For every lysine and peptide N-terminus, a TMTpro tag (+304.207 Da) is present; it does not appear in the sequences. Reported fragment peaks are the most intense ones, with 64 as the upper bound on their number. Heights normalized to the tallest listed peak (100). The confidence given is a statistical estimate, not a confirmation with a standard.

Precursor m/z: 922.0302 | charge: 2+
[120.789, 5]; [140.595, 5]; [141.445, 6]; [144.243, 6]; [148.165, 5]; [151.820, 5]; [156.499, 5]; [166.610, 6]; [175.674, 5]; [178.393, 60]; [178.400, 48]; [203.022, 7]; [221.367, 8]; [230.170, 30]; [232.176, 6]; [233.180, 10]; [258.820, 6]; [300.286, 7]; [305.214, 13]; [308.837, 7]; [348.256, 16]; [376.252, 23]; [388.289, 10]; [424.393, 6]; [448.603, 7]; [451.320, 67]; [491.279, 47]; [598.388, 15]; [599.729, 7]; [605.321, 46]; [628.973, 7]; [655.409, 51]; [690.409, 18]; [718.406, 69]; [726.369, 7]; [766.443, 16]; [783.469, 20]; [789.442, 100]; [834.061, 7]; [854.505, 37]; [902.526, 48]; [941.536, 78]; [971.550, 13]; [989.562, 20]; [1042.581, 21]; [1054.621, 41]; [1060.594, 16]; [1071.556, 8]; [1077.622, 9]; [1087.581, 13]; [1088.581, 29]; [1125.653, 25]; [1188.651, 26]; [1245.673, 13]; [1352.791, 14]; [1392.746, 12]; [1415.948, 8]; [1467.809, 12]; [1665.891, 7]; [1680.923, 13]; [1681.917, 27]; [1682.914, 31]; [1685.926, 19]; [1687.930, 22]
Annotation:
- 451.320: y1+ +K
- 598.388: y2+ +F
- 655.409: y3+ +G
- 783.469: y4+ +Q
- 854.505: y5+ +A
- 941.536: y6+ +S
- 1054.621: y7+ +I
- 1125.653: y8+ +A
- 1352.791: y10+ +NL
- 1467.809: y11+ +D
- 376.252: b1+ +A
- 491.279: b2+ +D
- 605.321: b3+ +N
- 718.406: b4+ +L
- 789.442: b5+ +A
- 902.526: b6+ +I
- 989.562: b7+ +S
- 1060.594: b8+ +A
- 1188.651: b9+ +Q
- 1245.673: b10+ +G
- 1392.746: b11+ +F
- 766.443: y4-NH3+
- 971.550: b7-H2O+
- 1042.581: b8-H2O+
- 348.256: a1+
- 690.409: a4+
- 305.214: tag ion
Leading candidate: ADNLAISAQGFK
Est. probability: 0.99
Modifications: only the fixed ones | Formula: C70[13C]14H137N17[15N]4O24 | Theoretical neutral mass: 1842.0496 Da | Precursor error: -2.1 ppm | Matched intensity: 65% | Backbone bonds with an ion: 11 of 11 | Protein match: Synaptobrevin homolog 2 (SNC2, P33328) | Taxon: Saccharomyces cerevisiae | Order not fixed by the main ion series: none

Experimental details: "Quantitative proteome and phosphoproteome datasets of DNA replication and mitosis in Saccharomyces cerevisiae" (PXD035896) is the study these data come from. The biological source of the sample is Saccharomyces cerevisiae. Cells harvested by centrifugation, rinsed with 20% TCA, digested, TMT-labelled and multiplexed; proteome and phosphopeptide-enriched fractions analysed on Orbitrap Fusion Lumos and Orbitrap Eclipse. Conditions of this sample: strain: W303; material: cells; genotype: wild type; medium: YEPD (yeast extract, peptone, glucose); method: TMT isobaric labelling. The enzyme used for digestion was trypsin. Fragmentation by HCD.